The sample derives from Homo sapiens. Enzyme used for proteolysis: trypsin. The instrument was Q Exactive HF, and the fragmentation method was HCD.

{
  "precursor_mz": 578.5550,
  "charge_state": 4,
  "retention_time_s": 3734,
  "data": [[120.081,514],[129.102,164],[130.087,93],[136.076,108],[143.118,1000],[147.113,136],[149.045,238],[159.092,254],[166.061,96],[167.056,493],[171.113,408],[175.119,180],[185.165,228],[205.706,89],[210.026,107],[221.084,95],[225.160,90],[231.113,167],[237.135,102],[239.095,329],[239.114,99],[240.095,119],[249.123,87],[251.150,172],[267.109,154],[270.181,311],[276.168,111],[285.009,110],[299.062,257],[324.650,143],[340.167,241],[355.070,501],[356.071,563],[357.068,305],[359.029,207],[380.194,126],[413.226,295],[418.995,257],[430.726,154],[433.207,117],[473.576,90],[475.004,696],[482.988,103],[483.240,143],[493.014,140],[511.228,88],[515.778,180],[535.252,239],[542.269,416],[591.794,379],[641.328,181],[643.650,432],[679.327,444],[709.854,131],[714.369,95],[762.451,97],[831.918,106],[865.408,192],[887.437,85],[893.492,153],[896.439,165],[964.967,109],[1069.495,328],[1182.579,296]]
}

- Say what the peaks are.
  143.12 (a2), 120.08 (F immonium), 679.33 (y5), 643.65 (y15^3), 542.27 (y4), 171.11 (b2), 591.79 (y9^2), 1069.50 (y8), 270.18 (b3), 1182.58 (y9), 413.23 (y3), 159.09 (W immonium), 340.17 (y5^2), 535.25 (y8^2), 865.41 (y6), 641.33 (y10^2), 515.78 (b9^2), 175.12 (y1), 251.15 (int. LH), 896.44 (y14^2), 267.11 (int. HE), 893.49 (b8), 709.85 (y11^2), 380.19 (int. LHE), 433.21 (y6^2), 276.17 (y2), 964.97 (y15^2), 831.92 (y13^2), 237.14 (int. HV), 239.11 (int. HT), 762.45 (b7), 714.37 (y17^3), 473.58 (y11^3), 887.44 (y14-H2O^2)

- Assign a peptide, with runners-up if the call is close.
  * GIVLHELMHVLGFWHEHTR: firm

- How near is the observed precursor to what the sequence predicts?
  The error is +2.8 ppm, given a calculated m/z of 578.5534.

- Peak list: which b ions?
  b2, b3, b7, b8 and b9.

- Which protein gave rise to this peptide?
  Astacin-like metalloendopeptidase (ASTL, Q6HA08), residues 178 to 196.